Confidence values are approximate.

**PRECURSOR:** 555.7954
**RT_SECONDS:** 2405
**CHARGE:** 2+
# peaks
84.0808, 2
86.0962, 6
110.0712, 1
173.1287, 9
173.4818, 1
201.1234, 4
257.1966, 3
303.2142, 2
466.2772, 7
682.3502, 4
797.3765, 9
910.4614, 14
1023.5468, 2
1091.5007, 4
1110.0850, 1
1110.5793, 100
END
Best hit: SLLDTDKRY
Probability: 98%
Modified residues: none
Theoretical neutral mass: 1109.5717 Da
Explained intensity: 93%
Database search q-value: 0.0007
Source protein: Protein AATF (AATF, Q9NY61)
Taxon: Homo sapiens
Observed mass: 1109.576 Da
Residues whose order the peaks leave open: T5-D6, K7-Y9
Explained peaks:
parent 1110.5793
y7 910.4614
a2 173.1287
y6 797.3765
y3 466.2772
imm. L/I 86.0962
b2 201.1234
y5 682.3502
y8 1023.5468
imm. K-NH3 84.0808

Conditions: The sample originates from Homo sapiens. The sample: run type: fraction series; strain: SK-N-MC expressing HLA-A*02:01; material: cells; health: Ewing sarcoma; treatment: untreated; extract: HLA class I peptides (bb7.2 immunoprecipitation); fraction: 6. Take into account that no protease digestion was applied to these peptides. Run on Orbitrap Fusion.